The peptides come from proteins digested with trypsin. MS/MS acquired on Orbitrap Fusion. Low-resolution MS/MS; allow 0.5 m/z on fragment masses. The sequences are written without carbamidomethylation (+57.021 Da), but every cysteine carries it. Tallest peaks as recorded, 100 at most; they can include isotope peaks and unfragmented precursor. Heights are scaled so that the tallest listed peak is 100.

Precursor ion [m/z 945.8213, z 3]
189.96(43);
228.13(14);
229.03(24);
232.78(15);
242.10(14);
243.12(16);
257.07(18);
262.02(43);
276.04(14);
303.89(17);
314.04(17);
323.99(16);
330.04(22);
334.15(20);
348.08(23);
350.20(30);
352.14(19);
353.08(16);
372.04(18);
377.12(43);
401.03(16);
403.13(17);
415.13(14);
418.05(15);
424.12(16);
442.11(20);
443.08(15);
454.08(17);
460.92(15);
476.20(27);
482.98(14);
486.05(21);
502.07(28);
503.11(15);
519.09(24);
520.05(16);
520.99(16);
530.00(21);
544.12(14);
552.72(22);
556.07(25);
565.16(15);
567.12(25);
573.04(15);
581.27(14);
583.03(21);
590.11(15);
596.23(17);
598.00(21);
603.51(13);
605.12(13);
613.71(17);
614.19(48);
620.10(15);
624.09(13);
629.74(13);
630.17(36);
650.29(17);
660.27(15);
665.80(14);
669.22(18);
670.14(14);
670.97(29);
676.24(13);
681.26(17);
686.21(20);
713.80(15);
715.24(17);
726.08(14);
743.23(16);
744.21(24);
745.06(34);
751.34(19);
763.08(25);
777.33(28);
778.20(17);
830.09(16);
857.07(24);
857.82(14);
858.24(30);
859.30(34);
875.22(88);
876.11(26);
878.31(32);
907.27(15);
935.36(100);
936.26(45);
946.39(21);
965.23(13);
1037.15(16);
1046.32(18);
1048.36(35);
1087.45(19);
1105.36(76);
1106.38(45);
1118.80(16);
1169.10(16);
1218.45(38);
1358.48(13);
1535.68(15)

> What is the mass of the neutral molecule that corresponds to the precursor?
Result 2834.442 Da; calc: (m/z − 1.00728) × 3.

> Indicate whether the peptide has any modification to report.
Yes, it bears acetylation on the N-terminus, oxidation on M1 and oxidation on M13.

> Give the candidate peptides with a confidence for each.
(+42.01)-M(+15.99)NNTENLLQQLLM(+15.99)IGIGTTSLVTEK
ID confidence: confident, 99%

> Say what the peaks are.
- b1, 189.96
- y2, 276.04
- b2, 303.89
- y3, 377.12
- b3-17, 401.03
- b3, 418.05
- y4, 476.20
- b4-17, 502.07
- b4, 519.09
- a5, 620.10
- b5-18, 630.17
- y6, 676.24
- y7, 777.33
- y7 iso1, 778.20
- b7-17, 858.24
- b7, 875.22
- b7 iso1, 876.11
- y8, 878.31
- y9, 935.36
- y9 iso1, 936.26
- y10, 1048.36
- y11-18, 1087.45
- y11, 1105.36
- y11 iso1, 1106.38
- y12, 1218.45

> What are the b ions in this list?
b1, b2, b3, b4 and b7.

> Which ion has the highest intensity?
The ion observed at m/z 935.36 is y9. It represents the last 9 residues (GTTSLVTEK), charge 1+.